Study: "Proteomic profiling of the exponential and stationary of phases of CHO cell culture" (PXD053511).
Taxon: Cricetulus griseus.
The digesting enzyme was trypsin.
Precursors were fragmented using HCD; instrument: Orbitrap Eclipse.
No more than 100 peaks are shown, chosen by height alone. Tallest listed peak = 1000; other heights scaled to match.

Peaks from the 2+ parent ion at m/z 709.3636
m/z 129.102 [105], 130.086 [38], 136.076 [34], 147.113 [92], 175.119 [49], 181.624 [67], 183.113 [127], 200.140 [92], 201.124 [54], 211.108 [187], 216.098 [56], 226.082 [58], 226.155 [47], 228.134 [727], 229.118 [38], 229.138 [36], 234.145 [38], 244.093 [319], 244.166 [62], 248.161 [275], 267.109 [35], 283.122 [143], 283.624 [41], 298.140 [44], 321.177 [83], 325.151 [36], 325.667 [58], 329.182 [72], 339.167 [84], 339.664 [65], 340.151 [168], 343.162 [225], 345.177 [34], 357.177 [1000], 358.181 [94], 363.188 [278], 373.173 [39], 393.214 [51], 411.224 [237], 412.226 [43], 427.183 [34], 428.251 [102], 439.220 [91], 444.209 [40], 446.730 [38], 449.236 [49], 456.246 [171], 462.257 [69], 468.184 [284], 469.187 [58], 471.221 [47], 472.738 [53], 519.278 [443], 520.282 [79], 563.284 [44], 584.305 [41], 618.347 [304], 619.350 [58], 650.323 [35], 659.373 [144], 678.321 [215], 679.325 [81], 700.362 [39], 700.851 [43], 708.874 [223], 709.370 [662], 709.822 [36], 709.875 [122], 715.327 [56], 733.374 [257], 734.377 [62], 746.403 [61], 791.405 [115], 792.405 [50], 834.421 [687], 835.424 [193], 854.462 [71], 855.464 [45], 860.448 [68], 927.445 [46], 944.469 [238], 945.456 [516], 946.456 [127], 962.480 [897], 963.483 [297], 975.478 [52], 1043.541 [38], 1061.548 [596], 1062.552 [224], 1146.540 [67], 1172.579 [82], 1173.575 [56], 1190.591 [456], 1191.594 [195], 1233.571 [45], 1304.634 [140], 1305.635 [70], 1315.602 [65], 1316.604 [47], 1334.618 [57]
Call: INEVQTDVGVDTK
Match confidence: very strong
Modifications: none; Theoretical neutral mass: 1416.7096 Da; Intensity explained: 73%; Bond coverage: 12 of 12; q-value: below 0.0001; Observed mass: 1416.713 Da; Order not fixed by the main ion series: none
Annotation:
357.177: b3
962.480: y9
228.134: b2
834.421: y8
1061.548: y10
945.456: y9-NH3
1190.591: y11
519.278: y5
244.093: NE internal
618.347: y6
963.483: y9 13C
363.188: y3
248.161: y2
733.374: y7
944.469: y9-H2O
343.162: NEV internal
1062.552: y10 13C
1191.594: y11 13C
835.424: y8 13C
211.108: b2-NH3
456.246: b4
340.151: b3-NH3
1304.634: y12
946.456: y9-NH3 13C
129.102: y1-H2O
428.251: a4
358.181: b3 13C
200.140: a2
147.113: y1
439.220: b4-NH3
339.167: b3-H2O
1172.579: y11-H2O
520.282: y5 13C
329.182: a3
1305.635: y12 13C
462.257: y4
734.377: y7 13C
619.350: y6 13C
226.082: NE-H2O internal
1173.575: y11-H2O 13C
216.098: NE-CO internal
201.124: EV-CO internal
472.738: y9-H2O^2
471.221: NEVQ internal
700.851: prec-NH3^2
584.305: b5
444.209: VQTD internal
373.173: TDVG internal
700.362: prec-H2O^2
130.086: y1-NH3
1043.541: y10-H2O
229.118: EV internal
325.151: NEV-H2O internal
229.138: b2 13C
345.177: y3-H2O